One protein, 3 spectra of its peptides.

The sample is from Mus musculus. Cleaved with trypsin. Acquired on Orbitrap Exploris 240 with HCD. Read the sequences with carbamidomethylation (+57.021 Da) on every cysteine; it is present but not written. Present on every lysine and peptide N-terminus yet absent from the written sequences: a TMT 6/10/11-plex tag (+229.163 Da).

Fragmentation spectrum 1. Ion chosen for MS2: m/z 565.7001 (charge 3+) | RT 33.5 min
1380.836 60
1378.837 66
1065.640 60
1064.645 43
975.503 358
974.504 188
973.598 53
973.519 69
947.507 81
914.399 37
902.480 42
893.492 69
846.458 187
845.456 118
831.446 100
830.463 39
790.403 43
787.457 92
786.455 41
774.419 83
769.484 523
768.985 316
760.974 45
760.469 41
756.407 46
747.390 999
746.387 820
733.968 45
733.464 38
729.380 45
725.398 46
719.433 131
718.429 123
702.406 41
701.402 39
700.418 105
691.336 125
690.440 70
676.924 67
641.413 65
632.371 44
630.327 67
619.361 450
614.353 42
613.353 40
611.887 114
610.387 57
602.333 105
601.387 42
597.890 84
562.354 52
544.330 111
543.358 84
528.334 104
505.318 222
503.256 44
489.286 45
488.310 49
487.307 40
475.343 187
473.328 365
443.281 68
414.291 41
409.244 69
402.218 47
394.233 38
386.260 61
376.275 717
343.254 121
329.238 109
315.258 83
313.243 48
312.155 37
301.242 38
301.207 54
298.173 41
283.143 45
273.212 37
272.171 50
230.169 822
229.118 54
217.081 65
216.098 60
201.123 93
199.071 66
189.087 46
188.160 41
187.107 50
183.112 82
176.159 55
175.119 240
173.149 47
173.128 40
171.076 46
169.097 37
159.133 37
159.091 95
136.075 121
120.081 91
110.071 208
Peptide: LANLSKHPK (very high)
Annotation:
| m/z | ion |
|---|---|
| 110.071 | H immonium |
| 230.169 | whole tag |
| 315.258 | a1 |
| 343.254 | b1 |
| 376.275 | y1 |
| 414.291 | b2 |
| 473.328 | y2 |
| 528.334 | b3 |
| 543.358 | b6++ |
| 610.387 | y3 |
| 611.887 | b7++ |
| 641.413 | b4 |
| 676.924 | y8++ |

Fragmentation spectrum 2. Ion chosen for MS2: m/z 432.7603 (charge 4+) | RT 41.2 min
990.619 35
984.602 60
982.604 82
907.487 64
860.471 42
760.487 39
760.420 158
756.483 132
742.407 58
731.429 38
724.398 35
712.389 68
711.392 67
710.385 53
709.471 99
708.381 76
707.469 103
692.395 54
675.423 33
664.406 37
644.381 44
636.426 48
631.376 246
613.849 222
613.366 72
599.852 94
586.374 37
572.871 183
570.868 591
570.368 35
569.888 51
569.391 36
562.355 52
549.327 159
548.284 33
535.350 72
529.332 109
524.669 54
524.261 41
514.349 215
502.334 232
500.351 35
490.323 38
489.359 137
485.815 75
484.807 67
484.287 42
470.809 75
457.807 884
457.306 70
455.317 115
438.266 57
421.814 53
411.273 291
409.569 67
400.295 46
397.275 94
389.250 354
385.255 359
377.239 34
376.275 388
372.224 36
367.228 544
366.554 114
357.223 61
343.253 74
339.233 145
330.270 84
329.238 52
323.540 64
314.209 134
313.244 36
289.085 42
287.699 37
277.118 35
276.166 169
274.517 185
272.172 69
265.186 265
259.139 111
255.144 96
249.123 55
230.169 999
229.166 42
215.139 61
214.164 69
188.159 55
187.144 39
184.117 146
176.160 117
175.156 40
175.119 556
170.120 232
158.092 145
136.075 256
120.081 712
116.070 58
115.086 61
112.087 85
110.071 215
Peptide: HPKFEEILTR (very high)
Annotation:
| m/z | ion |
|---|---|
| 110.071 | H immonium |
| 112.087 | R-NH3 immonium |
| 120.081 | F immonium |
| 158.092 | y1-NH3 |
| 175.119 | y1 |
| 184.117 | b1++ |
| 230.169 | whole tag |
| 259.139 | y2-NH3 |
| 274.517 | b3+++ |
| 276.166 | y2 |
| 323.540 | b4+++ |
| 339.233 | a1 |
| 366.554 | b5+++ |
| 367.228 | b1 |
| 372.224 | y3-NH3 |
| 389.250 | y3 |
| 409.569 | b6+++ |
| 411.273 | b3++ |
| 484.807 | b4++ |
| 502.334 | y4 |
| 549.327 | b5++ |
| 613.366 | y5-H2O |
| 613.849 | b6++ |
| 631.376 | y5 |
| 731.429 | PKFE internal |
| 742.407 | y6-H2O |
| 760.420 | y6 |
| 860.471 | PKFEE internal |
| 907.487 | y7 |

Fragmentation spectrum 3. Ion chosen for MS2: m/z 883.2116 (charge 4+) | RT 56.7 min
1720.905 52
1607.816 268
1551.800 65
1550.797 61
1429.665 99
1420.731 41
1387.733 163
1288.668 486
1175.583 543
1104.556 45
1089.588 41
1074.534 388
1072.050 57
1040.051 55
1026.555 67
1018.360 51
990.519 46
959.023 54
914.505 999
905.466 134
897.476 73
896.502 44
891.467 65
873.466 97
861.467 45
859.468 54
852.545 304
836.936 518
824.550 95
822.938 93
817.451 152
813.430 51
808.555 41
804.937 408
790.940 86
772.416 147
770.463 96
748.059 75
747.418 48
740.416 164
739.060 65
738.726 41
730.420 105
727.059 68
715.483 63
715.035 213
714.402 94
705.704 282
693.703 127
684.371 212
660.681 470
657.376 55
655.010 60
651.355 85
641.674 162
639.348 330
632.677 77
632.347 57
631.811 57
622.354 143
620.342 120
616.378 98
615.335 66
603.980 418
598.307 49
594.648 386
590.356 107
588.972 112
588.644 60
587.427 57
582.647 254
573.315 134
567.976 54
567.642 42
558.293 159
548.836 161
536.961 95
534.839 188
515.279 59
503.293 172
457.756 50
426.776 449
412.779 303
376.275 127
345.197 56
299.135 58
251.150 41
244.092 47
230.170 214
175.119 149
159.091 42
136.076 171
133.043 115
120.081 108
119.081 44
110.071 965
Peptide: KAGHPFM(+15.99)WNEHLGYVLTCPSNLGTGLR (very high)
Annotation:
| m/z | ion |
|---|---|
| 110.071 | H immonium |
| 120.081 | F immonium |
| 133.043 | C(cam) immonium |
| 136.076 | Y immonium |
| 159.091 | W immonium |
| 175.119 | y1 |
| 230.170 | whole tag |
| 244.092 | NE internal |
| 251.150 | HL internal |
| 299.135 | PSN internal |
| 426.776 | b4++ |
| 457.756 | y9++ |
| 503.293 | y5 |
| 515.279 | b9+++ |
| 548.836 | b6++ |
| 558.293 | b10+++ |
| 587.427 | b1 |
| 603.980 | b11+++ |
| 616.378 | y6 |
| 622.354 | b7++ |
| 641.674 | b12+++ |
| 660.681 | b13+++ |
| 715.035 | b14+++ |
| 715.483 | b3 |
| 730.420 | y7 |
| 748.059 | b15+++ |
| 772.416 | b9++ |
| 817.451 | y8 |
| 824.550 | a4 |
| 836.936 | b10++ |
| 852.545 | b4 |
| 896.502 | y9-H2O |
| 897.476 | y9-NH3 |
| 905.466 | b11++ |
| 914.505 | y9 |
| 990.519 | b13++ |
| 1072.050 | b14++ |
| 1074.534 | y10 |
| 1175.583 | y11 |
| 1288.668 | y12 |
| 1387.733 | y13 |
| 1550.797 | y14 |
| 1551.800 | y14 isotope |
| 1607.816 | y15 |
| 1720.905 | y16 |

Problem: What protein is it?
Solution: Creatine kinase M-type (Ckm, P07310).

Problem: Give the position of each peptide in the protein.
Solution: KAGHPFMWNEHLGYVLTCPSNLGTGLR (266-292), LANLSKHPK (299-307), HPKFEEILTR (305-314).

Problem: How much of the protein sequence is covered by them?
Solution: 11% of the protein: 43 of 381 residues.